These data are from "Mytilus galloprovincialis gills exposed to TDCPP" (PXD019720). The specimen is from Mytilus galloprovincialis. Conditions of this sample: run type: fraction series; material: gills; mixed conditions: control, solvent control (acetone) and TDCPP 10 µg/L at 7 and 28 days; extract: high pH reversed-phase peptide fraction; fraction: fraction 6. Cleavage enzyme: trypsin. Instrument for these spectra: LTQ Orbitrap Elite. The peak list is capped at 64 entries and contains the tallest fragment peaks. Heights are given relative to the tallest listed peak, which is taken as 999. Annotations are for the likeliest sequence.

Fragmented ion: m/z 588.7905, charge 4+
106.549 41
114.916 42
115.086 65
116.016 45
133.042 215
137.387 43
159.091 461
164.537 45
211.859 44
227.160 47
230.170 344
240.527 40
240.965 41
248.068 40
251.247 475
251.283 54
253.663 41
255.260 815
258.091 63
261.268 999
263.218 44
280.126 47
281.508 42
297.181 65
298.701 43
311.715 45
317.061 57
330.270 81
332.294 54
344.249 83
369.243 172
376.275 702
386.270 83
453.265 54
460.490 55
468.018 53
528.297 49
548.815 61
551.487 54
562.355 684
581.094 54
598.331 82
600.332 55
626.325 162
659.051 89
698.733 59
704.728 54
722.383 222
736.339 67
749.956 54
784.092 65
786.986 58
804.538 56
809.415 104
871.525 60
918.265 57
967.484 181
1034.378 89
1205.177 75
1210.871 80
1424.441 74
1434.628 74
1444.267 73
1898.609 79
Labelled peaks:
  376.275 y1 +K[+229.1629]
  562.355 y2 +W
  722.383 y3 +C[+57.0215]
  809.415 y4 +S
  967.484 y6 +GT
  386.270 b1 +[+229.1629]-R
  626.325 b3-17
  133.042 imm(C(cam))
  159.091 imm(W)
  230.170 whole tag
Peptide: [+229.1629]-RPC[+57.0215]PAGMRDDGTSC[+57.0215]WK[+229.1629]
Posterior probability: 90%
Molecular formula: C92[13C]8H160N28[15N]2O29S3; Calculated monoisotopic mass: 2351.1339 Da; Precursor mass error: -0.4 ppm; Explained intensity: 37%; Bonds covered: 6 of 15; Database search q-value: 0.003; Protein match: Uncharacterized protein (MGAL_10B088874, A0A8B6CMI3); Location: 41-56; Residues whose order the peaks leave open: P2-D10, G11-T12